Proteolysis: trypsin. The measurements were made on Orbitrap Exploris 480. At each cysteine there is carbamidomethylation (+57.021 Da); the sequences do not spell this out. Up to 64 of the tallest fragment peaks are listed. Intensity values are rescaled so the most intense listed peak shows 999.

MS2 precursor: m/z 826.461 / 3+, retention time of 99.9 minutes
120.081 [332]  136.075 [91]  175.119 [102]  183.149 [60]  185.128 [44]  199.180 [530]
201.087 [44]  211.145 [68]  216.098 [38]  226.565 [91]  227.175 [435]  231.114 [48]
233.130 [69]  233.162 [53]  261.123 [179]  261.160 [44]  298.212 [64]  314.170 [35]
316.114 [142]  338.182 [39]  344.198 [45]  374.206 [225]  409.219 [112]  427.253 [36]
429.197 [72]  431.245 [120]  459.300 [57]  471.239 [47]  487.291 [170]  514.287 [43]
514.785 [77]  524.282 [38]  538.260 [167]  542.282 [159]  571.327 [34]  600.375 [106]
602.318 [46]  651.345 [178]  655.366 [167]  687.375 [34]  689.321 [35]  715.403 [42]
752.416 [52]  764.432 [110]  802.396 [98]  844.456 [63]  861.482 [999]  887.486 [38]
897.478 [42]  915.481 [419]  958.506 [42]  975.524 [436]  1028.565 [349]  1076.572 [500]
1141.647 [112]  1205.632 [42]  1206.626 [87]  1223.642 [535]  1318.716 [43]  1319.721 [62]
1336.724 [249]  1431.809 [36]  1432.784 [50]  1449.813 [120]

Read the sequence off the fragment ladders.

The precursor's neutral mass is 2476.361 Da, given m/z 826.461 and charge 3+.

Series: y; read from: C-terminus; start: water plus a proton (19.018):
y1 175.119: +156.101 = R
y2 338.182: +163.063 = Y
y3 409.219: +71.037 = A
y4 538.260: +129.041 = E
y5 651.345: +113.085 = L/I
y6 764.432: +113.087 = L/I
y7 861.482: +97.050 = P
y8 975.524: +114.042 = N
y9 1076.572: +101.048 = T
y10 1223.642: +147.070 = F
y11 1336.724: +113.082 = L/I
y12 1449.813: +113.089 = L/I
Mass difference, last y ion to MH+: 1027.56 = a gap, not read here

The b-ion series, read from the N-terminus, with a start of 1.007 (one proton):
b2 227.175: +226.168 = a gap consistent with L/I + L/I
b3 298.212: +71.037 = A
b4 427.253: +129.041 = E
b5 542.282: +115.029 = D
b6 655.366: +113.084 = L/I
b7 752.416: +97.050 = P
b8 915.481: +163.065 = Y
b9 1028.565: +113.084 = L/I
b10 1141.647: +113.082 = L/I

Together the steps give [gap 226.168]AEDLPYLLLFTNPLLEAYR, with each open stretch written as its mass. Any L could be I.

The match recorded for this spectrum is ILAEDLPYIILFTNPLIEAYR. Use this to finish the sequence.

226.168 = IL (calculated 226.168)
Peptide mass: 2476.362 Da (calculated).

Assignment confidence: 99%
Ions assigned: y1+ = 175.12, y2+ = 338.18, y3+ = 409.22, y4+ = 538.26, y5+ = 651.35, y6+ = 764.43, y7+ = 861.48, y7++ = 431.25, y8+ = 975.52, y9+ = 1076.57, y10+ = 1223.64, y11+ = 1336.72, y12+ = 1449.81, b2+ = 227.18, b3+ = 298.21, b4+ = 427.25, b5+ = 542.28, b6+ = 655.37, b7+ = 752.42, b8+ = 915.48, b9+ = 1028.57, b10+ = 1141.65, y4-NH3++ = 261.12, y6-NH3++ = 374.21, y7-NH3+ = 844.46, y8-NH3+ = 958.51, y10-H2O+ = 1205.63, y11-H2O+ = 1318.72, y12-H2O+ = 1431.81, y12-NH3+ = 1432.78, b8-H2O+ = 897.48, a2+ = 199.18, a5+ = 514.29, a8+ = 887.49, int. LP-CO = 183.15, int. LA = 185.13, int. AE = 201.09, int. LP = 211.15, int. TN = 216.10, int. LF-CO = 233.16, int. LF = 261.16, int. LAE = 314.17, int. AED = 316.11, int. LAED = 429.20, int. LPYI = 487.29, int. PYIIL = 600.38, imm(F) = 120.08, imm(Y) = 136.08, y11-H2O+ isotope = 1319.72